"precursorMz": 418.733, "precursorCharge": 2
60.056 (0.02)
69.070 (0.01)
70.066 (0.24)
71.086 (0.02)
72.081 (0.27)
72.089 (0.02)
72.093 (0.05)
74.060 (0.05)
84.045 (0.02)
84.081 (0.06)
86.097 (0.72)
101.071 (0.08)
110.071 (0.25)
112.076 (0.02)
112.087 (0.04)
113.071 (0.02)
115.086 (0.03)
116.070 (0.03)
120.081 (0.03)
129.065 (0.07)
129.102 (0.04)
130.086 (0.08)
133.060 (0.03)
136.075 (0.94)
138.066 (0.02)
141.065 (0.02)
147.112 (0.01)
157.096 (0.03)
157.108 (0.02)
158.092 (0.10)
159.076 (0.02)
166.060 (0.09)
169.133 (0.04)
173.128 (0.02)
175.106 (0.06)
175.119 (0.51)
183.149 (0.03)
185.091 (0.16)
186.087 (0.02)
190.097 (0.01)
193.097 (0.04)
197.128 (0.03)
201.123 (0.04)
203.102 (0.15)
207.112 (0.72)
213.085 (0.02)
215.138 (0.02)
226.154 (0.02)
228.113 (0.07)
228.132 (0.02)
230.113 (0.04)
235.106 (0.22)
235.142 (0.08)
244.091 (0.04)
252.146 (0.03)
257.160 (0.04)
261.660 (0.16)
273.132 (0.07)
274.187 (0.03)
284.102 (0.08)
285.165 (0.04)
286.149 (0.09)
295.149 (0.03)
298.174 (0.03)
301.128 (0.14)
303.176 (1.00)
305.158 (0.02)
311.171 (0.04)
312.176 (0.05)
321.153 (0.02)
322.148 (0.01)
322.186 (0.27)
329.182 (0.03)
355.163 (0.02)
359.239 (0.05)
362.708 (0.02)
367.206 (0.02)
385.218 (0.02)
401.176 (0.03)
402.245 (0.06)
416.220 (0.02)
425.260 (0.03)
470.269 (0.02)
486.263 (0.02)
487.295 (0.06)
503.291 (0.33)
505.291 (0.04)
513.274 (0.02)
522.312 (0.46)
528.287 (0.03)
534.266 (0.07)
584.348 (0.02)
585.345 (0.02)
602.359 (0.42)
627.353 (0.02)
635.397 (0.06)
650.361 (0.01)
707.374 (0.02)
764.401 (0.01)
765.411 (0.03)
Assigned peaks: 175.119: y1 +R, 274.187: y2 +V, 402.245: y3 +Q, 503.291: y4 +T, 252.146: y4 2+, 602.359: y5 +V, 235.106: b2 +AY, 157.108: y1-H2O, 158.092: y1-NH3, 257.160: y2-NH3, 385.218: y3-NH3, 486.263: y4-NH3, 584.348: y5-H2O, 207.112: a2, 311.171: internal VTQ-H2O, 329.182: internal VTQ, 72.081: immonium V, 74.060: immonium T, 84.045: immonium Q-NH3, 101.071: immonium Q, 112.087: immonium R-NH3, 136.075: immonium Y
Proposed peptide: AYVTQVR - confident
PTMs: none; Elemental formula: C37H61N11O11; Calculated monoisotopic mass: 835.4552 Da; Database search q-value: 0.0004; Source protein: Glutamyl-tRNA(Gln) amidotransferase subunit A (gatA, A0A0K2GG32); Residues: 42-48; Taxon: Nitrospira moscoviensis; Measured neutral mass: 835.451 Da

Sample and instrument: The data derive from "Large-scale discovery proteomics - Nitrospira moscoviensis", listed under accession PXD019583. Sample source (organism): Nitrospira moscoviensis. Sample details: run type: fraction series; strain: M-1; genome: NZ_CP011801.1; material: cells; medium: NOB mineral salts medium with nitrite; setting: membrane bioreactor, steady state; extract: soluble protein fraction, high pH reversed-phase fractionated; fraction: high pH fraction 3. The protease used was trypsin. Instrument for these spectra: Q Exactive.